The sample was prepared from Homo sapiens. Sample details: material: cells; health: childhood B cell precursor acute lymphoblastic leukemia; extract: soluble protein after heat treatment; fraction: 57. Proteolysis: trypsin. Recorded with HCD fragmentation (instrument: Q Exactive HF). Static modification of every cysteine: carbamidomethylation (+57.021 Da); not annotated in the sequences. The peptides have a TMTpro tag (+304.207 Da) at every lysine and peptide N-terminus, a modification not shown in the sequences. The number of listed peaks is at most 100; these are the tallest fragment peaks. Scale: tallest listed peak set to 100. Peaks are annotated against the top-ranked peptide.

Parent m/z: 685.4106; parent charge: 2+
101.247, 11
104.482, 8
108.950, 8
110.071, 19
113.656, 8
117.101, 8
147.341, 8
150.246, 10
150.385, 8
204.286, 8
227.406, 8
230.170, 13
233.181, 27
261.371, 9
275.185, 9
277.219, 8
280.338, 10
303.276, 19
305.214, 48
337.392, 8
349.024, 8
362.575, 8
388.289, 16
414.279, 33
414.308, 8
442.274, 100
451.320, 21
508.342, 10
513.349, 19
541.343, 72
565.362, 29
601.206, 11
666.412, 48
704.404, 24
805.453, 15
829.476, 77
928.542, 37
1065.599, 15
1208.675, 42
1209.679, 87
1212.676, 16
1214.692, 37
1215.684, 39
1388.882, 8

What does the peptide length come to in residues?
It contains 7 residues.

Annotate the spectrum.
y1 +K	451.320
y2 +G	508.342
y3 +G	565.362
y4 +T	666.412
y5 +Y	829.476
y6 +V	928.542
b1 +H	442.274
b2 +V	541.343
b3 +Y	704.404
b4 +T	805.453
a1	414.279
a2	513.349
Imm-H	110.071
tag ion	305.214

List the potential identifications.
{"HVYTGGK": "99%"}

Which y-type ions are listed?
y1, y2, y3, y4, y5 and y6.

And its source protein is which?
Transducin-like enhancer protein 1 (TLE1, Q04724), residues 498 to 504; the same sequence is also encoded elsewhere (other genes: 3).

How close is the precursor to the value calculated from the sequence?
Referenced to the computed m/z of 685.4078, the error is +4.1 ppm.